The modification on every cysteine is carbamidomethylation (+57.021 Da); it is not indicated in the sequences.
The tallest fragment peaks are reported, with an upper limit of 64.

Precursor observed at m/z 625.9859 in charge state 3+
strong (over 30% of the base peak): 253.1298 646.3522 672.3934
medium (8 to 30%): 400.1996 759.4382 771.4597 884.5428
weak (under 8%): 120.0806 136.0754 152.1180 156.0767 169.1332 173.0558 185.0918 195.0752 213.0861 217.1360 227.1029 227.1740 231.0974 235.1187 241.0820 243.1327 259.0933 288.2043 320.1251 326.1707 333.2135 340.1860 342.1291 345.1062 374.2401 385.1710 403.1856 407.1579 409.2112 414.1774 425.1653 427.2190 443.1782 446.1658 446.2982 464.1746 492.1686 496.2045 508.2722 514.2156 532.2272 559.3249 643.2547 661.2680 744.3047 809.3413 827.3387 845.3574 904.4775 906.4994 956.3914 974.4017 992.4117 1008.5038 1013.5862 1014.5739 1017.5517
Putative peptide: EETTAETTEIVPEISVK (99%)
PTMs: none
Calculated mass: 1874.9361 Da
Precursor mass error: -0.1 ppm
Cleavages seen: 9 of 16
Protein's organism: Trichoplusia ni
Order not fixed by the main ion series: T3-A5, P12-E13, S15-K17
Labelled peaks: 227.10 [int(PE)], 231.10 [a2], 241.08 [b2-H2O], 243.13 [int(EI)], 259.09 [b2], 326.17 [int(VPE)], 333.21 [y3], 340.19 [int(PEI)], 342.13 [b3-H2O], 403.19 [int(ETTA)], 427.22 [int(PEIS)], 443.18 [b4-H2O], 446.30 [y4], 514.22 [b5-H2O], 532.23 [b5], 643.25 [b6-H2O], 661.27 [b6], 672.39 [y6], 744.30 [b7-H2O], 771.46 [y7], 845.36 [b8-H2O], 884.54 [y8], 974.40 [b9-H2O], 992.41 [b9], 1013.59 [y9]

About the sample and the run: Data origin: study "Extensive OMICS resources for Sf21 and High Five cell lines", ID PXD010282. The study's record names Spodoptera frugiperda and Trichoplusia ni. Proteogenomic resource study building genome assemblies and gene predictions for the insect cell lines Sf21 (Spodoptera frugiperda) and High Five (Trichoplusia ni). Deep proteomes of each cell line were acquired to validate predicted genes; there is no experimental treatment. Protease: trypsin. Peaks come from MaxQuant's processed lists, in which most multiply charged fragments are given as 1+.